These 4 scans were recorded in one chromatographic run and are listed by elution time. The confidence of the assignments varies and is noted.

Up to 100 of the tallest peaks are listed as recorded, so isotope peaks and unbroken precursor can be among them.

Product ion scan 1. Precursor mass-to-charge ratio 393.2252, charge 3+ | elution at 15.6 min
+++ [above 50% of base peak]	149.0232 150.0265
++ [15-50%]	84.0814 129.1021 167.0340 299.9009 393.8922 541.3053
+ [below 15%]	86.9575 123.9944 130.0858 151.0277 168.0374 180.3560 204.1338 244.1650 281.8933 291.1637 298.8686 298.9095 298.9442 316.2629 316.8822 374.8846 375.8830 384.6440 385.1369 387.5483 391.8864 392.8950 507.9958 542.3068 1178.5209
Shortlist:
- KGDKVM(ox)VISGK, probability 60%
Labelled peaks: 84.0814 [immonium K-NH3] | 129.1021 [y1-H2O] | 130.0858 [y1-NH3] | 204.1338 [y2] | 291.1637 [y3] | 387.5483 [parent-NH3 3+]

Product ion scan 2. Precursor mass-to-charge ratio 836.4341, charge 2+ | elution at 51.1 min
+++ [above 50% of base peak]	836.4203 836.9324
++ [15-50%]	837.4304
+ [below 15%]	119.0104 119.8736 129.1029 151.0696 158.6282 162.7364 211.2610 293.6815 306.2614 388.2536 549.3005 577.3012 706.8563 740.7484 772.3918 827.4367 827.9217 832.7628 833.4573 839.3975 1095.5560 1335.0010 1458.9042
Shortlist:
- KGYEVFDTKTDGAIK, probability 90%
Theoretical neutral mass: 1670.8516 Da; Precursor mass error: +1.3 ppm
Labelled peaks: 129.1029 [y1-H2O] | 388.2536 [y4] | 549.3005 [a5] | 577.3012 [b5] | 772.3918 [y14 2+] | 827.4367 [parent-H2O 2+] | 827.9217 [parent-NH3 2+] | 833.4573 [y8] | 839.3975 [b7] | 1095.5560 [y10]

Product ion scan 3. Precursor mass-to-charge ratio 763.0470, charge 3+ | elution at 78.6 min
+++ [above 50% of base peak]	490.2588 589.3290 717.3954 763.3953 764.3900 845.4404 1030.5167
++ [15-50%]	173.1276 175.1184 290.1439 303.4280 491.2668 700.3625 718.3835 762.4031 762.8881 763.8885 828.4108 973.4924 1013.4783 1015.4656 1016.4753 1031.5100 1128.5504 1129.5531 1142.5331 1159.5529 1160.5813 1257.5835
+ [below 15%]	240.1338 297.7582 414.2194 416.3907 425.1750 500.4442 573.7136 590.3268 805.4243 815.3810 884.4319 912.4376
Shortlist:
- MKEPTLDEAIEGQQQVTVDR, probability 99%
Theoretical neutral mass: 2286.1162 Da; Precursor mass error: +1.3 ppm
Labelled peaks: 175.1184 [y1] | 290.1439 [y2] | 414.2194 [y7-H2O 2+] | 490.2588 [y4] | 491.2668 [y4 13C] | 589.3290 [y5] | 590.3268 [y5 13C] | 700.3625 [b6] | 717.3954 [y6] | 815.3810 [b7] | 828.4108 [y7-NH3] | 845.4404 [y7] | 973.4924 [y8] | 1013.4783 [y9-NH3] | 1015.4656 [b9] | 1016.4753 [b9 13C] | 1030.5167 [y9] | 1128.5504 [b10] | 1129.5531 [b10 13C] | 1142.5331 [y10-NH3] | 1159.5529 [y10] | 1257.5835 [b11]

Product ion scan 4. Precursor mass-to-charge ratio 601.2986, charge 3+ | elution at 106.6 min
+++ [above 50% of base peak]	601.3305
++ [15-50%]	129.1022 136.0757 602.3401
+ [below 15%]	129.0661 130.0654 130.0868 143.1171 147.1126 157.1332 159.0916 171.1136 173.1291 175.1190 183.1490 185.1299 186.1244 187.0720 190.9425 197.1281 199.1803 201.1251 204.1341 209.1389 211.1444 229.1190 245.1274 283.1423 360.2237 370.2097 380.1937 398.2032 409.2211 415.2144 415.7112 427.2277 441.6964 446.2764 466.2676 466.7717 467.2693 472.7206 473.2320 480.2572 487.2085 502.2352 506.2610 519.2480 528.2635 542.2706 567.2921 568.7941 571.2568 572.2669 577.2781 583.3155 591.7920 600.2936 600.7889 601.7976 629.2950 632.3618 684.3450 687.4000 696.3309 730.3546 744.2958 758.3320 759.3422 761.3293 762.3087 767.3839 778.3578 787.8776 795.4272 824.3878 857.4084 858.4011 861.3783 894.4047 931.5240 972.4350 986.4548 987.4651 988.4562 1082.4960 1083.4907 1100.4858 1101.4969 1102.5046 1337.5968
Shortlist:
- IADMAISIYGAESAAYR, probability 99%
Theoretical neutral mass: 1800.8716 Da; Precursor mass error: +1.3 ppm
Labelled peaks: 136.0757 [immonium Y] | 157.1332 [a2] | 175.1190 [y1] | 185.1299 [b2] | 409.2211 [y3] | 480.2572 [y4] | 502.2352 [b5] | 542.2706 [y10-NH3 2+] | 567.2921 [y5] | 684.3450 [b7-H2O] | 696.3309 [y6] | 767.3839 [y7] | 824.3878 [y8] | 987.4651 [y9] | 1083.4907 [y10-NH3]

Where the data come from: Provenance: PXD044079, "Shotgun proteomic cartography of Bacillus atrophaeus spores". Source organism: Bacillus atrophaeus ATCC 9372. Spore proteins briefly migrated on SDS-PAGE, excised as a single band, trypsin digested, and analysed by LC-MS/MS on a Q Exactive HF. Recorded for this sample: strain: ATCC 9372; material: spores; extract: SDS-PAGE single band, trypsin digest. Peptides were generated by digestion with trypsin. These spectra were measured on Q Exactive HF.